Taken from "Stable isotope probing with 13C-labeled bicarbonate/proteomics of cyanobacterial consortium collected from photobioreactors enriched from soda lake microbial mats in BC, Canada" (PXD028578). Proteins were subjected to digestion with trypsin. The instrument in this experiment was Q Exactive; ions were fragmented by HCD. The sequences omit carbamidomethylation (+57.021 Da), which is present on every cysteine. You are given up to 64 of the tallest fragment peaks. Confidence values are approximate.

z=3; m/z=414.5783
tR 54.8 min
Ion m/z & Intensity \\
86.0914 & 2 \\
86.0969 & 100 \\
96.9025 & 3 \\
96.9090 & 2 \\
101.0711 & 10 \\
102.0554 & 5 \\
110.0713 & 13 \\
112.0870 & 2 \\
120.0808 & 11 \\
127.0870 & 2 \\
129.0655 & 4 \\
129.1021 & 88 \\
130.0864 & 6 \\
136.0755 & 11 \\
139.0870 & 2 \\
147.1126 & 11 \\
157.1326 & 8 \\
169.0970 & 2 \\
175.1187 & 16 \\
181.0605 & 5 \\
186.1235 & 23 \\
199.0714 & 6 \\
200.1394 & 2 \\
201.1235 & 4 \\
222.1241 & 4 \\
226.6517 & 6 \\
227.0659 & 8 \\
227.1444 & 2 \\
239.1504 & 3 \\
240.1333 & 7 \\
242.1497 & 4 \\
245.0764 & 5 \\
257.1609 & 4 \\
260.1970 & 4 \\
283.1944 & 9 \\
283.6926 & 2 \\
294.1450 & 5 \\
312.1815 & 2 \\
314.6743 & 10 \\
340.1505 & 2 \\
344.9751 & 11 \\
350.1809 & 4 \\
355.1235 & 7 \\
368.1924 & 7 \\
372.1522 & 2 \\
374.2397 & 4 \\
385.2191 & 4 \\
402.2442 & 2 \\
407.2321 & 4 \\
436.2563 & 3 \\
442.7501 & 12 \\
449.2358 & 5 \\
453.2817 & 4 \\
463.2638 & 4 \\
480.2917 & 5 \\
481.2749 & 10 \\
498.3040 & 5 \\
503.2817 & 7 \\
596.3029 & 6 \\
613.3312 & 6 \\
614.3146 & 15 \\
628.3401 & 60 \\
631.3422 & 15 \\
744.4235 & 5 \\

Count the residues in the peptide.
Number of residues: 10.

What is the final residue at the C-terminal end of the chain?
Lysine, K.

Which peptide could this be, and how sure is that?
QKQILQENLK (0.99)

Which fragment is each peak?
immonium L/I (86.0969), a_1 (101.0711), immonium E (102.0554), b_2-H2O++ (120.0808), y_1-H2O (129.1021), y_1-NH3 (130.0864), y_1 (147.1126), b_2-H2O (239.1504), b_2-NH3 (240.1333), b_2 (257.1609), y_2 (260.1970), b_3-NH3 (368.1924), internal QEN (372.1522), y_3 (374.2397), b_3 (385.2191), b_4-H2O (480.2917), b_4-NH3 (481.2749), b_4 (498.3040), y_4 (503.2817), y_5-H2O (613.3312), y_5-NH3 (614.3146), y_5 (631.3422), y_6 (744.4235)

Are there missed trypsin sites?
Count: 1. Location: after K2.

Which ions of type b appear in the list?
b2, b3 and b4.